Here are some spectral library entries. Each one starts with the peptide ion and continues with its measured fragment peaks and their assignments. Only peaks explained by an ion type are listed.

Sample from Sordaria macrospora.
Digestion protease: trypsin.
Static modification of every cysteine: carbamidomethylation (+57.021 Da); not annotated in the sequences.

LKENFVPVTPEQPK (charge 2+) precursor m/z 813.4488
(120.081 13) Imm-F
(129.102 327) y1-18
(147.113 22) y1
(227.102 23) int PE
(242.186 106) b2
(244.092 30) int EN
(244.165 158) y2
(262.119 11) int NF
(298.175 22) int PVT
(353.219 19) b3-18
(355.202 33) y3-17
(361.186 30) int NFV
(371.229 81) b3
(372.228 33) y3
(373.149 28) int ENF-18
(391.160 113) int ENF
(456.210 13) int TPEQ
(468.245 49) b4-17
(485.271 25) b4
(490.230 53) int ENFV
(581.295 14) y5-17
(598.319 280) y5
(615.313 39) b5-17
(632.341 48) b5
(652.329 112) int PVTPEQ
(699.366 104) y6
(703.410 43) a6
(714.383 60) b6-17
(731.409 197) b6
(798.430 15) y7
(895.487 1000) y8
(994.554 141) y9
(1028.578 12) b9
(1141.618 47) y10
(1255.664 72) y11
(1367.689 13) y12-17
(1384.706 32) y12
Reliability: near certain